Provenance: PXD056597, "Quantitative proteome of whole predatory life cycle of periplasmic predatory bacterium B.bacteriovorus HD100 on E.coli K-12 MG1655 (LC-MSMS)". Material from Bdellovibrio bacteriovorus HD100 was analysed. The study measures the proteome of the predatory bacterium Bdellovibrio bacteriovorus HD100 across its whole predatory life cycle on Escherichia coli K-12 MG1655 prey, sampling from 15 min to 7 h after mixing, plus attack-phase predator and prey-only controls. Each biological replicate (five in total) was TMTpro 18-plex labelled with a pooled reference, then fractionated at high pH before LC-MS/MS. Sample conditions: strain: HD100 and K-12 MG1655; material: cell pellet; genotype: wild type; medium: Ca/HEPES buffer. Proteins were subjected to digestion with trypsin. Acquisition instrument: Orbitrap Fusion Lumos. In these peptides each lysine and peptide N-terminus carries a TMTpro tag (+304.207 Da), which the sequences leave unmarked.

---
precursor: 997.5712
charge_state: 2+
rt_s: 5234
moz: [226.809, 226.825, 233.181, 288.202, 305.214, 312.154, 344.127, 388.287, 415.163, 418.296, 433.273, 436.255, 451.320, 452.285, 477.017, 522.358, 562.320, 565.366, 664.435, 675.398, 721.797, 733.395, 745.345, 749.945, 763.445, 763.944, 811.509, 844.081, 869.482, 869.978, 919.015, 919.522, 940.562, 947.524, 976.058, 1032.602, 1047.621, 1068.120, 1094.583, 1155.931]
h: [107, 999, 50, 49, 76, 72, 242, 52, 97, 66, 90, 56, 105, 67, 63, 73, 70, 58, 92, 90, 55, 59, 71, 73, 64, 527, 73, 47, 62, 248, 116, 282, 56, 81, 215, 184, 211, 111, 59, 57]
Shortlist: {"QNWTIPEWLAK": 0.90}
Modifications: only the fixed ones | Formula: C82[13C]14H146N18[15N]4O23 | Monoisotopic mass: 1993.1282 Da | Source protein: TonB-like protein (Bd0180, Q6MRB1) | Organism: Bdellovibrio bacteriovorus | Measured neutral mass: 1993.128 Da
Assignments:
m/z 305.214: cleaved tag
m/z 433.273: b1
m/z 451.320: y1
m/z 522.358: y2
m/z 733.395: b3
m/z 947.524: b5
m/z 1047.621: y6